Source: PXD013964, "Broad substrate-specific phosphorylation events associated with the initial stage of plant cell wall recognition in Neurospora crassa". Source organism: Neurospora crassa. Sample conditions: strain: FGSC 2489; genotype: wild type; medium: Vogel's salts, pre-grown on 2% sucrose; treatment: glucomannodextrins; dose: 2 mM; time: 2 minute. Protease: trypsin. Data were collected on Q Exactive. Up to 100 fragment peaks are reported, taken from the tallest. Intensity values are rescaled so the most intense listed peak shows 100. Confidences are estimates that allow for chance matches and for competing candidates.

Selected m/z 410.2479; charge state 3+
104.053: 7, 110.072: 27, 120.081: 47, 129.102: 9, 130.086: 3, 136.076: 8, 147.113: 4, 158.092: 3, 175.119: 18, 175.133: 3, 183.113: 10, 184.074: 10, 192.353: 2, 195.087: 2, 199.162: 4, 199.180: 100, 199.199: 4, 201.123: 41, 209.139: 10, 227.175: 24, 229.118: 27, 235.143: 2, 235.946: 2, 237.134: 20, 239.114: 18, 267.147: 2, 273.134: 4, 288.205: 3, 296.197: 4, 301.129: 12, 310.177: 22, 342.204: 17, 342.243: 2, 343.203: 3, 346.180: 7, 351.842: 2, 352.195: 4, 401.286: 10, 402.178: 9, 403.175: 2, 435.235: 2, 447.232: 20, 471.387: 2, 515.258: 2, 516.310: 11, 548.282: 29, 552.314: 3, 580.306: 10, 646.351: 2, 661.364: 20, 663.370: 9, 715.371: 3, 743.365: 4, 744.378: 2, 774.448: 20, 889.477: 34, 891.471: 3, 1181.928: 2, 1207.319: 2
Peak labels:
m/z 147.113: y1 +K
m/z 310.177: y2 +Y
m/z 447.232: y3 +H
m/z 548.282: y4 +T
m/z 661.364: y5 +L
m/z 774.448: y6 +L
m/z 889.477: y7 +D
m/z 227.175: b2 +LL
m/z 129.102: y1-H2O
m/z 130.086: y1-NH3
m/z 199.180: a2
m/z 201.123: internal ID-CO
m/z 229.118: internal ID
m/z 239.114: internal TH
m/z 273.134: internal HY-CO
m/z 301.129: internal HY
m/z 342.204: internal LID
m/z 352.195: internal LTH
m/z 402.178: internal THY
m/z 515.258: internal LTHY
m/z 110.072: immonium H
m/z 136.076: immonium Y
Peptide: LLIDLLTHYK
Reliability: confident
Calculated mass: 1227.7227 Da | Explained intensity: 66% | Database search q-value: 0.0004 | Precursor neutral mass: 1227.722 Da